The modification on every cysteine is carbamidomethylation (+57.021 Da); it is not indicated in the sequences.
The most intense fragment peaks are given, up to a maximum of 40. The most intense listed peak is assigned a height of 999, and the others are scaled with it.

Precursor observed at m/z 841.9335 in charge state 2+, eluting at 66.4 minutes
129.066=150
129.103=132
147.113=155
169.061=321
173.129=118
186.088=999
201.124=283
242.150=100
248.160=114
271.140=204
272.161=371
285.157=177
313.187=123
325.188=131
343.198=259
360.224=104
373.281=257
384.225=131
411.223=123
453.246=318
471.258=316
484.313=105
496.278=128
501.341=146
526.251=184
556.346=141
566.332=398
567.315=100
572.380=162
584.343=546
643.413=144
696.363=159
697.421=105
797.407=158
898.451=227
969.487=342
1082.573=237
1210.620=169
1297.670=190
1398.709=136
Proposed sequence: GQVTSGALATTGIDYTK - firm
PTMs: none; Precursor error: +0.1 ppm; Matched intensity: 57%; Observed mass: 1681.852 Da; Stretches of unproven order: G1-Q2, G6-A7, G12-I13
Peak annotations: y1 147.113; y2 248.160; y3 411.223; y4 526.251; y6 696.363; y7 797.407; y8 898.451; y9 969.487; y10 1082.573; y12 1210.620; y13 1297.670; y14 1398.709; b2 186.088; b3 285.157; y1-H2O 129.103; b2-NH3 169.061; GA internal 129.066; VT-CO internal 173.129; VT internal 201.124; GAL internal 242.150; TGI internal 272.161; GALA internal 313.187

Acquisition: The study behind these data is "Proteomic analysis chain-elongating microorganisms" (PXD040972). Sample conditions: organism: Clostridium kluyveri-dominated enrichment culture; material: cell pellet; medium: mineral medium. Protease for the digest: trypsin. Acquisition details: instrument Q Exactive, fragmentation HCD.